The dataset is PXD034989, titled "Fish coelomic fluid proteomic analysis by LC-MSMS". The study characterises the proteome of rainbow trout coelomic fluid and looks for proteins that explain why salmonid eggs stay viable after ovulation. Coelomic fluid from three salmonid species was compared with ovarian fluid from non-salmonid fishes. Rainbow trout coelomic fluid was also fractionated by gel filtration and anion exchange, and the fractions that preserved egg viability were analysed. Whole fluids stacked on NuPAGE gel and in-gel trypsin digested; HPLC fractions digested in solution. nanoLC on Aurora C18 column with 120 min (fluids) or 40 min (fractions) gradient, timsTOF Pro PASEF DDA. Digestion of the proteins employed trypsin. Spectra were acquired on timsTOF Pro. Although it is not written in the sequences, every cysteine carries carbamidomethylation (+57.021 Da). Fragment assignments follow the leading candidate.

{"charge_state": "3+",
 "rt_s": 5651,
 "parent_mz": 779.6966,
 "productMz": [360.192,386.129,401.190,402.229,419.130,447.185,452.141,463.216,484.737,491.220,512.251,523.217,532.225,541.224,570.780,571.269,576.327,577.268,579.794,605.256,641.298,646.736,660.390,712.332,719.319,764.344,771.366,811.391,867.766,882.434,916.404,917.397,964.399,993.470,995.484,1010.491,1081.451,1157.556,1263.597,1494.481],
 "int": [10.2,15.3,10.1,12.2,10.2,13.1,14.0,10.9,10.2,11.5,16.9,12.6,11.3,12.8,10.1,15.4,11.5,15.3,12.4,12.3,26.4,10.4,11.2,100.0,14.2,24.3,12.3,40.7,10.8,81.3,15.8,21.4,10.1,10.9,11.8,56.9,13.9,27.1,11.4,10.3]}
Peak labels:
512.251 → y4
641.298 → y5
712.332 → y6
811.391 → y7
882.434 → y8
1010.491 → y9
1157.556 → y10
1081.451 → b11
993.470 → y9-NH3
570.780 → y10-NH3 2+
386.129 → b5-H2O
916.404 → b10-H2O
917.397 → b10-NH3
360.192 → int(IM[+15.9949]V)
463.216 → int(VAEY)
Leading candidate: GGDSSTQSTIM[+15.9949]VFQAVAEYMAK (90%)
Calculated monoisotopic mass: 2336.0664 Da
Cleavages seen: 8 of 21